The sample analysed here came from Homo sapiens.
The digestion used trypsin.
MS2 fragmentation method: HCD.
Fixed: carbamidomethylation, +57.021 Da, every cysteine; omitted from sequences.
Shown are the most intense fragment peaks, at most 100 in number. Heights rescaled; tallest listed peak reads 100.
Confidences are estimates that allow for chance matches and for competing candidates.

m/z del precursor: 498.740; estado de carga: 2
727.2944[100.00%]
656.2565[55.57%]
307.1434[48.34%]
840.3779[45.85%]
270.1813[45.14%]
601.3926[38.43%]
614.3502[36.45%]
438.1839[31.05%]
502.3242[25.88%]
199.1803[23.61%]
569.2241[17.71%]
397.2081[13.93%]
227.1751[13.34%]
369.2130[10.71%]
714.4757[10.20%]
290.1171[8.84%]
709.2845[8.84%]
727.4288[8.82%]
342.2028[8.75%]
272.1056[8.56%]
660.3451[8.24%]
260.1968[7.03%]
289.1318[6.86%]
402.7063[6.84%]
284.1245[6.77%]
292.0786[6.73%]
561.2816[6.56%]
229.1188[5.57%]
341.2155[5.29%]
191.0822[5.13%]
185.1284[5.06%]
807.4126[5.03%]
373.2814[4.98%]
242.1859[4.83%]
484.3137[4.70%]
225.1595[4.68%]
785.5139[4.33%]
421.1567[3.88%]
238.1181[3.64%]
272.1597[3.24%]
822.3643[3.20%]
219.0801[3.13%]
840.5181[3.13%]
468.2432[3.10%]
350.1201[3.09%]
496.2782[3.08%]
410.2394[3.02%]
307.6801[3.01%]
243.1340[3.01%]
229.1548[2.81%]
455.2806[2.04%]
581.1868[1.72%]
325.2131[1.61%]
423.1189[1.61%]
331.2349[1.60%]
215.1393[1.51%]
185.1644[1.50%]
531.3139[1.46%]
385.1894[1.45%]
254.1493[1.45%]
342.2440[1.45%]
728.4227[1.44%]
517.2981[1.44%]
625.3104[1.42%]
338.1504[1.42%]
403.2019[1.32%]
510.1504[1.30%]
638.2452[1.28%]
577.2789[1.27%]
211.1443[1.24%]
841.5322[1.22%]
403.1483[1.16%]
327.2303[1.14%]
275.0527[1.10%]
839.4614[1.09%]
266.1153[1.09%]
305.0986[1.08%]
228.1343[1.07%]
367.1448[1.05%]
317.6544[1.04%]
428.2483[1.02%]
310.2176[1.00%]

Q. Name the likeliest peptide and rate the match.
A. (carb)-LLASMMCK - secure, 99%

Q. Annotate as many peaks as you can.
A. internal LA = 185.1284; internal SM = 219.0801; a2 = 242.1859; internal LAS-H2O = 254.1493; b2 = 270.1813; internal LAS = 272.1597; y2-H2O = 289.1318; y2-NH3 = 290.1171; internal MC = 292.0786; y2 = 307.1434; b3 = 341.2155; internal SMM = 350.1201; internal LASM = 403.2019; b4-H2O = 410.2394; y3-NH3 = 421.1567; internal MMC = 423.1189; b4 = 428.2483; y3 = 438.1839; internal SMMC = 510.1504; y4 = 569.2241; y5-H2O = 638.2452; y5 = 656.2565; y6-H2O = 709.2845; y6 = 727.2944; y7-H2O = 822.3643; y7 = 840.3779

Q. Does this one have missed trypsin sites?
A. None were missed.

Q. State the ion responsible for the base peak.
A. Ion: y6. m/z: 727.2944. Corresponds to the last 6 residues (ASMMCK), charge 1+.

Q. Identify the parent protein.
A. Phosphoribosyl pyrophosphate synthase-associated protein 2 (PRPSAP2, O60256), residues 129 to 136.

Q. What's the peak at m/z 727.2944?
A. Identity of m/z 727.2944: y6 - the last 6 residues (ASMMCK), charge 1+.